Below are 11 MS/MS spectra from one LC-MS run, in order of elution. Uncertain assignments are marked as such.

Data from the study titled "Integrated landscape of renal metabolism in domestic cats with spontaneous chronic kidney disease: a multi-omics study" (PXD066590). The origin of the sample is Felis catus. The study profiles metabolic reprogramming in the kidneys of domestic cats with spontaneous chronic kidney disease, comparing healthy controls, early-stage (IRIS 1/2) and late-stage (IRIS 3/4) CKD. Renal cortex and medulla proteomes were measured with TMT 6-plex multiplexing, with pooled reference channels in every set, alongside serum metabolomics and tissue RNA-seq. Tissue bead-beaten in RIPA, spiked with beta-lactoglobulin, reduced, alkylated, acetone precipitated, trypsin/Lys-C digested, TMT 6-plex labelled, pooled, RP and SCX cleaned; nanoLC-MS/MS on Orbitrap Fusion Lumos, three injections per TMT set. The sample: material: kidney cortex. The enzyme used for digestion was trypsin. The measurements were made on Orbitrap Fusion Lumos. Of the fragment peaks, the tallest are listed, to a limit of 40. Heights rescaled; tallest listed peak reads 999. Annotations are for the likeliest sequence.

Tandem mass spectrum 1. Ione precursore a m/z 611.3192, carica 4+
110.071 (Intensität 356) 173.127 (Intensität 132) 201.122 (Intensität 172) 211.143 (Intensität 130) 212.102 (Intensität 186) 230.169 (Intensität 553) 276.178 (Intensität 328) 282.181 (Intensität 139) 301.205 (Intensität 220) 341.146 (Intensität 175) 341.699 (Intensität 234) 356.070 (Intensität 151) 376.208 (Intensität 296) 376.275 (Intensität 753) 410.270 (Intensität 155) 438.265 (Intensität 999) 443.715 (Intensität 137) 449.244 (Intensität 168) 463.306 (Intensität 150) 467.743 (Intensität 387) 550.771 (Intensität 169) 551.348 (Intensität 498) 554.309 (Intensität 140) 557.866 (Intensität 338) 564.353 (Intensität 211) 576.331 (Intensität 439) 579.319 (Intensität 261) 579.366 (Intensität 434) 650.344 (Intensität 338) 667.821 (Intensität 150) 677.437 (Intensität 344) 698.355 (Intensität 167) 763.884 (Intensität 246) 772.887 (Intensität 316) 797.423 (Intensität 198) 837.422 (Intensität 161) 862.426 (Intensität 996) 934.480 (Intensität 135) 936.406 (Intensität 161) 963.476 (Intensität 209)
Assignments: y1 +K[+229.1629] at 376.275 | y3 +C[+57.0215]N at 650.344 | y5 +PD at 862.426 | y6 +T at 963.476 | y7²⁺ +H at 550.771 | y9²⁺ +AY at 667.821 | y11²⁺ +PL at 772.887 | b1 +[+229.1629]-A at 301.205 | b2 +H at 438.265 | b3 +L at 551.348 | b3²⁺ at 276.178 | b4²⁺ +M at 341.699 | b6²⁺ +SQ at 449.244 | b8²⁺ +PL at 554.309 | y11-H2O²⁺ at 763.884 | b5-H2O²⁺ at 376.208 | a2 at 410.270 | internal-PL at 211.143 | internal-PLA at 282.181 | immonium H at 110.071 | intact tag at 230.169
Top hit: [+229.1629]-AHLMSQPLAYHTPDC[+57.0215]NK[+229.1629] via the M+1 peak 0.99
Modified residues: a TMT 6/10/11-plex tag on the N-terminus, carbamidomethylation on C15 and a TMT 6/10/11-plex tag on K17
Source protein: Betaine--homocysteine S-methyltransferase 1 (BHMT, A0ABI7YFE4)
Order not fixed by the main ion series: S5-Q6, P7-L8, A9-Y10, P13-D14, C15-N16

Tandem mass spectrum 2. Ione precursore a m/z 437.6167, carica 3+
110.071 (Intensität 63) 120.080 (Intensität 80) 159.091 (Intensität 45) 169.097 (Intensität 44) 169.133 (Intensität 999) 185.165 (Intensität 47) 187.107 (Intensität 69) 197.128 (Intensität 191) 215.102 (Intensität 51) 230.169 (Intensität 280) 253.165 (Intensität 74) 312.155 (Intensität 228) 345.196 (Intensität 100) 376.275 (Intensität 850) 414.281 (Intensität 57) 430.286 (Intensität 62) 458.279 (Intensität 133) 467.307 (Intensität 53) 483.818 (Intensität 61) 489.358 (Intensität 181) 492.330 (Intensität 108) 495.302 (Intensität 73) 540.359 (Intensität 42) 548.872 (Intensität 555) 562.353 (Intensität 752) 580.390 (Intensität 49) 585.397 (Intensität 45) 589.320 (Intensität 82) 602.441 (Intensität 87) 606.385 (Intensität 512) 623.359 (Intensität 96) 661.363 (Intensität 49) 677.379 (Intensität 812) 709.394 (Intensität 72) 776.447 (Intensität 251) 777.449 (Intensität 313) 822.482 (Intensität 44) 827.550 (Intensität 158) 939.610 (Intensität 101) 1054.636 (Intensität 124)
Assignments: y1 +K[+229.1629] at 376.275 | y2 +L at 489.358 | y3 +L at 602.441 | y5 +PQ at 827.550 | y5²⁺ at 414.281 | y6²⁺ +R at 492.330 | y7²⁺ +I at 548.872 | y8²⁺ +D at 606.385 | b2 +VD at 215.102 | b6 at 709.394 | b7 +L at 822.482 | y6-NH3²⁺ at 483.818 | y7-NH3²⁺ at 540.359 | a2 at 187.107 | internal-IRPQ at 495.302 | intact tag at 230.169
Top hit: VDIRPQLLK[+229.1629] 0.99
Modified residues: a TMT 6/10/11-plex tag on K9
Precursor error: -0.1 ppm
Source protein: Heterochromatin protein 1-binding protein 3 (HP1BP3, A0ABI8A7Z1)
Order not fixed by the main ion series: P5-Q6

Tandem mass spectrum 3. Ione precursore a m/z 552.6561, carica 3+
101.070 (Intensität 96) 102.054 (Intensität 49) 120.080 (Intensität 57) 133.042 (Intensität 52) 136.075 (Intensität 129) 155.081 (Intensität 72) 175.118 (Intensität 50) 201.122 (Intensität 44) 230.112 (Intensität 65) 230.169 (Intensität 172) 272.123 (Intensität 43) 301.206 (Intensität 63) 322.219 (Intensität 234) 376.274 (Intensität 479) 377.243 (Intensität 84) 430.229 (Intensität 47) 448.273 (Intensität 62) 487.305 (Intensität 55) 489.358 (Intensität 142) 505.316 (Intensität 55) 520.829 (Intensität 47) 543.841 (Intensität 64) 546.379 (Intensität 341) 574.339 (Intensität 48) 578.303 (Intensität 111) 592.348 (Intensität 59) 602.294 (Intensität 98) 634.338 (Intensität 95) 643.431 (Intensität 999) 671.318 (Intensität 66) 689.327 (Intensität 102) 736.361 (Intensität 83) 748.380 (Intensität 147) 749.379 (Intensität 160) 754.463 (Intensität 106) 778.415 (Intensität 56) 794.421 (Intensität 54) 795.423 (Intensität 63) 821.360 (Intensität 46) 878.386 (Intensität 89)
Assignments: y1 +K[+229.1629] at 376.274 | y2 +L at 489.358 | y3 +G at 546.379 | y4 +P at 643.431 | y4²⁺ at 322.219 | b3 +GDV at 272.123 | y5-NH3 at 754.463 | internal-PG at 155.081 | internal-VT at 201.122 | internal-TQ at 230.112 | internal-VTTQ at 430.229 | immonium Q at 101.070 | intact tag at 230.169
Top hit: GDVTTQVALQPGLK[+229.1629] 0.90
Modified residues: a TMT 6/10/11-plex tag on K14
Precursor error: +0.5 ppm
Source protein: Superoxide dismutase (SOD2, A0ABI7Z3P6)
Order not fixed by the main ion series: G1-V3, T4-Q10

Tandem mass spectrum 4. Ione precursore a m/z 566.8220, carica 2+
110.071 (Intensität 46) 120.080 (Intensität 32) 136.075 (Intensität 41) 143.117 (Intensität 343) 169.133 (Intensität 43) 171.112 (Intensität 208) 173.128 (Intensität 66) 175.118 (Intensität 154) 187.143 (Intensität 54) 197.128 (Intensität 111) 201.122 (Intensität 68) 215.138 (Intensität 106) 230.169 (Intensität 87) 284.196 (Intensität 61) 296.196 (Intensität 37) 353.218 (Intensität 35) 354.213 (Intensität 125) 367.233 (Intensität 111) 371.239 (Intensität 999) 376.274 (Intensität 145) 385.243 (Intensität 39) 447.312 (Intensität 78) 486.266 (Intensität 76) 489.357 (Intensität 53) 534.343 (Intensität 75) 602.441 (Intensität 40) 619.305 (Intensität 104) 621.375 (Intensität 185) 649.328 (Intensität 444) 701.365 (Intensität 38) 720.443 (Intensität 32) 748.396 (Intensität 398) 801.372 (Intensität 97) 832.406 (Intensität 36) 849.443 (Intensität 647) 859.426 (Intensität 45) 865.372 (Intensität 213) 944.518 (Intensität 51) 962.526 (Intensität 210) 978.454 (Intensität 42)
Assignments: y1 +R at 175.118 | y3 +PV at 371.239 | y4 +D at 486.266 | y5 +Y at 649.328 | y6 +V at 748.396 | y7 +T at 849.443 | y8 +L at 962.526 | b2 +GI at 171.112 | b3 +L at 284.196 | b4 +T at 385.243 | y3-NH3 at 354.213 | y8-H2O at 944.518 | b4-H2O at 367.233 | a2 at 143.117 | internal-PV-CO at 169.133 | internal-TV-CO at 173.128 | internal-LT-CO at 187.143 | internal-PV at 197.128 | internal-TV at 201.122 | internal-LT at 215.138 | immonium Y at 136.075
Top hit: GILTVYDPVR 0.99
Modified residues: none
Precursor error: +0.6 ppm
Source protein: Lysosome-associated membrane glycoprotein 2 (LAMP2, A0ABI7VVB5)
Order not fixed by the main ion series: G1-I2, P8-V9

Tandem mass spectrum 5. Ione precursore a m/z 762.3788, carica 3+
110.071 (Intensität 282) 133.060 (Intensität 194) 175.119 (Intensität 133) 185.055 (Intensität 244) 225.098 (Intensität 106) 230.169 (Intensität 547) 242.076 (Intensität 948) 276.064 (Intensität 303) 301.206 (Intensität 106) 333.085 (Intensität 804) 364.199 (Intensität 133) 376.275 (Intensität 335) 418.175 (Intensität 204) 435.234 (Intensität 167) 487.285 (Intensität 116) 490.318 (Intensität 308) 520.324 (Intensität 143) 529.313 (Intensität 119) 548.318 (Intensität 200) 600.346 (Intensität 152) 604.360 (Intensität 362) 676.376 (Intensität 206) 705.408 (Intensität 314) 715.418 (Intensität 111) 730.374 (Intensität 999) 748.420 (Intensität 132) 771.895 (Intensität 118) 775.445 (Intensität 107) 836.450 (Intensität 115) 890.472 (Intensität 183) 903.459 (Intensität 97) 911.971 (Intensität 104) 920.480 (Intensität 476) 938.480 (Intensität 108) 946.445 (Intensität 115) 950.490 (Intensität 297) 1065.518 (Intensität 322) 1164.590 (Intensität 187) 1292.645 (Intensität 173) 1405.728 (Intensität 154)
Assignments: y1 +K[+229.1629] at 376.275 | y2 +N at 490.318 | y3 +N at 604.360 | y4 +T at 705.408 | y5 +M at 836.450 | y7 +GG at 950.490 | y8 +D at 1065.518 | y9 +V at 1164.590 | y10 +Q at 1292.645 | y11 +L at 1405.728 | y12²⁺ +H at 771.895 | y15²⁺ +PLS at 920.480 | b2 +DC[+57.0215] at 276.064 | b3 +G at 333.085 | y15-NH3²⁺ at 911.971 | internal-SH at 225.098 | internal-PLSH at 435.234 | internal-PLSHL at 548.318 | internal-PLSHLQ at 676.376 | immonium H at 110.071 | intact tag at 230.169
Top hit: DC[+57.0215]GIPLSHLQVDGGMTNNK[+229.1629] 0.99
Modified residues: carbamidomethylation on C2 and a TMT 6/10/11-plex tag on K19
Precursor error: +0.1 ppm
Order not fixed by the main ion series: D1-C2, P5-S7

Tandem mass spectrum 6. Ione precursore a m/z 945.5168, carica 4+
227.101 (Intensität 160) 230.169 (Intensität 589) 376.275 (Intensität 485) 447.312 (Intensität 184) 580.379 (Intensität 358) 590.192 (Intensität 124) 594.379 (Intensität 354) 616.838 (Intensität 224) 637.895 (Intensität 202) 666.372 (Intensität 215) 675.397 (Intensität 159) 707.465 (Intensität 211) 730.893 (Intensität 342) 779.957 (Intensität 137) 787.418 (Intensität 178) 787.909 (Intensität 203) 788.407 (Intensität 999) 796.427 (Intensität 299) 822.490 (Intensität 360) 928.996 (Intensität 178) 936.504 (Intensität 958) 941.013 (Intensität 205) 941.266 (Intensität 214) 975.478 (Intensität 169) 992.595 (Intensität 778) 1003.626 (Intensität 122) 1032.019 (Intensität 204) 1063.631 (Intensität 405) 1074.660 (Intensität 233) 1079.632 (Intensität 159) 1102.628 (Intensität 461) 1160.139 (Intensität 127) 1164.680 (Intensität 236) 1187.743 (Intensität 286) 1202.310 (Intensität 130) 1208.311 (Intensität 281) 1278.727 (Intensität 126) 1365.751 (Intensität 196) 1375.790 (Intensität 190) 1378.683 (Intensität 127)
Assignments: y1 +K[+229.1629] at 376.275 | y6²⁺ at 580.379 | y7²⁺ +D at 637.895 | y16²⁺ at 1102.628 | y17²⁺ +N[+0.9840] at 1160.139 | b7²⁺ at 616.838 | b8²⁺ +V at 666.372 | b9²⁺ +E at 730.893 | b10²⁺ +N[+0.9840] at 788.407 | b14²⁺ at 975.478 | b15²⁺ +L at 1032.019 | prec-H2O⁴⁺ at 941.013 | prec-NH3⁴⁺ at 941.266 | intact tag at 230.169
Top hit: [+229.1629]-MEEANK[+229.1629]AVEN[+0.9840]GSETLLTLDDQANK[+229.1629]LK[+229.1629] 0.90
Modified residues: a TMT 6/10/11-plex tag on the N-terminus, a TMT 6/10/11-plex tag on K6, deamidation on N10, a TMT 6/10/11-plex tag on K24 and a TMT 6/10/11-plex tag on K26
Precursor error: -2.7 ppm
Source protein: PID domain-containing protein (DAB2, A0ABI8A4X8)
Order not fixed by the main ion series: M1-A7, G11-T14, L16-D19, Q21-L25

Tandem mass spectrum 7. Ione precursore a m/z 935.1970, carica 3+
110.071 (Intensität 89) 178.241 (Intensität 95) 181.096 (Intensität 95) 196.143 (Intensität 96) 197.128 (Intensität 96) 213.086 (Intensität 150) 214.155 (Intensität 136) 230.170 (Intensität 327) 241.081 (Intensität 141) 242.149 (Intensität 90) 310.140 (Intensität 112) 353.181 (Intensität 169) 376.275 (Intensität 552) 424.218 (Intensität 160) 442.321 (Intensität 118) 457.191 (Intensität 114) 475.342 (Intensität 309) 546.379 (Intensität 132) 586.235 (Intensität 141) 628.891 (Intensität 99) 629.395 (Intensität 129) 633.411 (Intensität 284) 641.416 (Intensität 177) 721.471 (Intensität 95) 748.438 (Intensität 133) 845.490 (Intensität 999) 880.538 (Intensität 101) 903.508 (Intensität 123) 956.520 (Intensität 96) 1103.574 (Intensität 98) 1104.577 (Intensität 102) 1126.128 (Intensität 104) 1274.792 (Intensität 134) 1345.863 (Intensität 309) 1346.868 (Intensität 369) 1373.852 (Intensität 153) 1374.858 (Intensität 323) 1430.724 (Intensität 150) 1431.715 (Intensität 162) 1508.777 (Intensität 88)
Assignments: y1 +K[+229.1629] at 376.275 | y2 +V at 475.342 | y3 +A at 546.379 | y4 +S at 633.411 | y5 +D at 748.438 | y6 +P at 845.490 | y8 +EE at 1103.574 | y11 +PTE at 1430.724 | b2 +QL at 242.149 | b8 at 880.538 | b12 at 1274.792 | b13 +V at 1373.852 | y7-H2O at 956.520 | b3-NH3 at 353.181 | b4-NH3 at 424.218 | b12-H2O²⁺ at 628.891 | a2 at 214.155 | a13 at 1345.863 | internal-VP at 197.128 | internal-PD at 213.086 | internal-PTEE at 457.191 | internal-PTEEE at 586.235 | intact tag at 230.170 | b12-H2O²⁺ 13C at 629.395 | y8 13C at 1104.577 | a13 13C at 1346.868 | y11 13C at 1431.715
Top hit: QLQALGLRPLLAVPTEEEPDSAVK[+229.1629] 0.90
Modified residues: a TMT 6/10/11-plex tag on K24
Precursor error: -0.1 ppm
Source protein: Proline dehydrogenase (PRODH2, A0ABI7WY15)
Order not fixed by the main ion series: Q1-L2, Q3-R8, P9-A12, P14-E16

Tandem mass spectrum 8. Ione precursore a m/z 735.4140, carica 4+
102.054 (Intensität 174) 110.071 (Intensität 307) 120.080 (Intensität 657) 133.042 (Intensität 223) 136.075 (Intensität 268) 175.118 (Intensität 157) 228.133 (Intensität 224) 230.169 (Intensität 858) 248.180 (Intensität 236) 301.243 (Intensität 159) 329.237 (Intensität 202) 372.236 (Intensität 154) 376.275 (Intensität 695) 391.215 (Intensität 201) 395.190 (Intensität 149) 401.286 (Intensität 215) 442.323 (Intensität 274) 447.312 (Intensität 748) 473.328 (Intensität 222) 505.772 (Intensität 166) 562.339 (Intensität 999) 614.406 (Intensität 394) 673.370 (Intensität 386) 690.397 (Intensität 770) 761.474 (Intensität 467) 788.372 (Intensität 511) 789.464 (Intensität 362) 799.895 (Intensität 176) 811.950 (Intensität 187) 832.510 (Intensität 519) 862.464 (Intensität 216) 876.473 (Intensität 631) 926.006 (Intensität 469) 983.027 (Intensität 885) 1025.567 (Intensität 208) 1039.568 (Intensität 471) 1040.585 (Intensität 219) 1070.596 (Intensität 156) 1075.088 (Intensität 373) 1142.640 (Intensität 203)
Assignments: y1 +K[+229.1629] at 376.275 | y2 +A at 447.312 | y3 +D at 562.339 | y4 +Q at 690.397 | y5 +V at 789.464 | b1 +[+229.1629]-V at 329.237 | b2 +I at 442.323 | b4 +AT at 614.406 | b5 +F at 761.474 | b6 +A at 832.510 | b11²⁺ at 811.950 | b12²⁺ +E at 876.473 | b13²⁺ +V at 926.006 | b14²⁺ +N at 983.027 | b15²⁺ +L at 1039.568 | b16²⁺ +A at 1075.088 | y4-NH3 at 673.370 | y8-NH3 at 1070.596 | a1 at 301.243 | internal-NL at 228.133 | immonium E at 102.054 | immonium F at 120.080 | immonium C(cam) at 133.042 | intact tag at 230.169
Top hit: [+229.1629]-VIATFAC[+57.0215]SGEK[+229.1629]EVNLAVQDAK[+229.1629] via the M+1 peak 0.99
Modified residues: a TMT 6/10/11-plex tag on the N-terminus, carbamidomethylation on C7, a TMT 6/10/11-plex tag on K11 and a TMT 6/10/11-plex tag on K21
Source protein: Aldehyde dehydrogenase domain-containing protein (ALDH9A1, A0ABI7W1L9)
Order not fixed by the main ion series: A3-T4, C7-K11

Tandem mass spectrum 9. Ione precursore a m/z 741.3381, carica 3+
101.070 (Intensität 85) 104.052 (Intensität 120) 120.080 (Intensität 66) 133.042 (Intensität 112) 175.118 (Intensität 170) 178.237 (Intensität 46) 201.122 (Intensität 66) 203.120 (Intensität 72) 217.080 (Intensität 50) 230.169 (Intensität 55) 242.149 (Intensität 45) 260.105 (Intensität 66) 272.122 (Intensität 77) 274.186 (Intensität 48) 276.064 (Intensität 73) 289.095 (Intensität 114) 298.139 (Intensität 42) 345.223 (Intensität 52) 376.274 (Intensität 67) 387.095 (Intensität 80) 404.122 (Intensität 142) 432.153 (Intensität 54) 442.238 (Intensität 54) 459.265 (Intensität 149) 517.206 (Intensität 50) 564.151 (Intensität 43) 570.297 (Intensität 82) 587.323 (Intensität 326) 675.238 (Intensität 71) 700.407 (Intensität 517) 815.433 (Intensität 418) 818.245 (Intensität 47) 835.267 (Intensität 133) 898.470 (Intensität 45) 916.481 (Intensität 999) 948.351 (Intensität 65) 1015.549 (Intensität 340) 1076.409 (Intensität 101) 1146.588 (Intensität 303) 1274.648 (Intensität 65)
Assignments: y1 +R at 175.118 | b6 at 815.433 | y8-NH3 at 948.351 | immonium Q at 101.070 | immonium C(cam) at 133.042 | intact tag at 230.169
Top hit: [+229.1629]-AEGGDRGGQQAAC[+57.0215]GHDSYR via the M+1 peak 0.55; alternatively [+229.1629]-TC[+57.0215]ITC[+57.0215]EVSYC[+57.0215]DRC[+57.0215]LR 0.10; alternatively another sequence or form 0.35
More than one sequence is compatible with the scan.

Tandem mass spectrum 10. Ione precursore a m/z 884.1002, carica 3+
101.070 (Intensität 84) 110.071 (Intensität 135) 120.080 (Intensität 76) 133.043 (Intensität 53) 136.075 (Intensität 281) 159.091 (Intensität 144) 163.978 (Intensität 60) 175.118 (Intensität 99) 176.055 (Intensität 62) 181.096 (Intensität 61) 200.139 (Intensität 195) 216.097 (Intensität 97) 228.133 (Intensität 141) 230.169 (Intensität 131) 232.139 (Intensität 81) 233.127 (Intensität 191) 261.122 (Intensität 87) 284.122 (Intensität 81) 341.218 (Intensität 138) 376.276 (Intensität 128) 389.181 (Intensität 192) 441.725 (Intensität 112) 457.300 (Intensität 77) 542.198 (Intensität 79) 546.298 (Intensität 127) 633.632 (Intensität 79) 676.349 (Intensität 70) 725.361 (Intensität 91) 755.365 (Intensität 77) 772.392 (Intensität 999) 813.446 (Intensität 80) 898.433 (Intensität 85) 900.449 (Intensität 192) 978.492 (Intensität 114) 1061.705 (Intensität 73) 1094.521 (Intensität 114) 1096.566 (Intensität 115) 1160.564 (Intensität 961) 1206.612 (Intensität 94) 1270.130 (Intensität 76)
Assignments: y1 +R at 175.118 | y2 +G at 232.139 | y5 +VSQ at 546.298 | y7 +PE at 772.392 | y8 +Q at 900.449 | y10 +PY at 1160.564 | b2 +NL at 228.133 | b3 +L at 341.218 | b8 at 898.433 | y7-NH3 at 755.365 | y8-H2O²⁺ at 441.725 | a2 at 200.139 | internal-SQ at 216.097 | internal-PY-CO at 233.127 | internal-PY at 261.122 | internal-PYQ at 389.181 | immonium Q at 101.070 | immonium Y at 136.075 | immonium W at 159.091
Top hit: NLLENAGWISQYTPYQPEVSQGR 0.90
Modified residues: none
Precursor error: -1.3 ppm
Source protein: Glycine cleavage system P protein (GLDC, A0ABI7X759)
Order not fixed by the main ion series: N1-L2, E4-W8, I9-T13, P14-Y15, P17-E18, V19-Q21

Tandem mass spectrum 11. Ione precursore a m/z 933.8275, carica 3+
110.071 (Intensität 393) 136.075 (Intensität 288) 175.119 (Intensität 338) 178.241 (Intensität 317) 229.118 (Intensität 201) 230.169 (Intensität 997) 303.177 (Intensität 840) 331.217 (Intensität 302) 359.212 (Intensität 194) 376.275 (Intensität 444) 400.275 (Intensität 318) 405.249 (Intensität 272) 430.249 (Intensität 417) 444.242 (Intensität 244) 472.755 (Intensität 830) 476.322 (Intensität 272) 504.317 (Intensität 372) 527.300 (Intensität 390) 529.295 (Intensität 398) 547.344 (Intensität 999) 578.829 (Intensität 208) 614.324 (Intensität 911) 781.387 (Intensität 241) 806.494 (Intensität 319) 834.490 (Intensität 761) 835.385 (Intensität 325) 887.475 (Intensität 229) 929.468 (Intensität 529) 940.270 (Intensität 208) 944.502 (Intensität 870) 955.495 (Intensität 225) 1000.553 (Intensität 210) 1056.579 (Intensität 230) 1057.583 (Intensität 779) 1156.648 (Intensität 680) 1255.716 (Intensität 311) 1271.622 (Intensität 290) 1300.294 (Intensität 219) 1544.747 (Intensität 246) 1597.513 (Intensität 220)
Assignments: y1 +R at 175.119 | y2 +Q at 303.177 | y5 +PVD at 614.324 | y8 +SVE at 929.468 | y11 +DVQ at 1271.622 | y14 +SSV at 1544.747 | b2 +[+229.1629]-AV at 400.275 | b3 +F at 547.344 | b6 +PQN[+0.9840] at 887.475 | b7 +G at 944.502 | b8 +L at 1057.583 | b9 +V at 1156.648 | b10 +V at 1255.716 | internal-VE at 229.118 | intact tag at 230.169
Top hit: [+229.1629]-AVFPQN[+0.9840]GLVVSSVDVQSVEPVDQR 0.98
Modified residues: a TMT 6/10/11-plex tag on the N-terminus and deamidation on N6
Precursor error: -1.7 ppm
Order not fixed by the main ion series: A1-V2, P4-N6, S11-V13, D14-Q16, S17-E19, P20-D22